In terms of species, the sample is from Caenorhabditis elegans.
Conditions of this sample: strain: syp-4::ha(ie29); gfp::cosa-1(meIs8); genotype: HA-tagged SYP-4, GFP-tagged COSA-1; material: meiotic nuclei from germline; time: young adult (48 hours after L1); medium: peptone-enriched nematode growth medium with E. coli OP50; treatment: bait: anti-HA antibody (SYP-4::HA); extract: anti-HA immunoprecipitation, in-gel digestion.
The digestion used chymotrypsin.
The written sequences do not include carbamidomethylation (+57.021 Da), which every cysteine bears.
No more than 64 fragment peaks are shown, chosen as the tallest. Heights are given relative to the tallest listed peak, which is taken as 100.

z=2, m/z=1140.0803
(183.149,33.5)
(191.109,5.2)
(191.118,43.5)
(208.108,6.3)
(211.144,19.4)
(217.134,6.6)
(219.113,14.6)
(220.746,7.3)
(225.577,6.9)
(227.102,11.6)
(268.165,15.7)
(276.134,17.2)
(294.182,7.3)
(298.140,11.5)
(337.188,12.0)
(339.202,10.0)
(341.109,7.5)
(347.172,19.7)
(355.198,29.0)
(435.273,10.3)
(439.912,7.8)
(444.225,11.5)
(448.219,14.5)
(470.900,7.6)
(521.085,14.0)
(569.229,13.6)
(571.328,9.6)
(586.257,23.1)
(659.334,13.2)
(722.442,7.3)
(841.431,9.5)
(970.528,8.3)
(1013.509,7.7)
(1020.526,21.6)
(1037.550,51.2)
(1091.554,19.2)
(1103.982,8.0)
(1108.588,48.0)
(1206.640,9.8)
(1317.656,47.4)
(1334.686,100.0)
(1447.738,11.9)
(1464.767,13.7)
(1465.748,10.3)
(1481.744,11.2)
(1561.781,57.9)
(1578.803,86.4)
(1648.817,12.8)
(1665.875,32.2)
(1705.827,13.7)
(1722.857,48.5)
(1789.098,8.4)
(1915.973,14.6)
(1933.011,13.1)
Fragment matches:
586.257: y5
841.431: y7
1037.550: y9
1108.588: y10
1334.686: y12
1481.744: y13
1578.803: y14
1722.857: y16
1933.011: y18
219.113: b2
347.172: b3
444.225: b4
569.229: y5-NH3
1020.526: y9-NH3
1091.554: y10-NH3
1317.656: y12-NH3
659.334: y12-NH3^2+
1561.781: y14-NH3
1648.817: y15-NH3
1705.827: y16-NH3
1915.973: y18-NH3
191.118: a2
183.149: int(PI-CO)
211.144: int(PI)
227.102: int(PE)
268.165: int(PIG)
276.134: int(FQ)
298.140: int(PEA)
339.202: int(QPI)
355.198: int(PIGS)
Possible identities:
1. AFQPIGSPFPEAPVRVPNQNN | secure
Modifications: none; Molecular formula: C103H155N29O30; Calculated mass: 2278.1495 Da; Error: -1.5 ppm; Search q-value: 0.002; From protein: Nematode Specific Peptide family (nsph-2, Q94401); Precursor neutral mass: 2278.146 Da; Specificity: one end was not made by the enzyme; Order taken from the database: A1-F2, G6-S7, P10-E11, P13-V14, R15-V16, P17-N21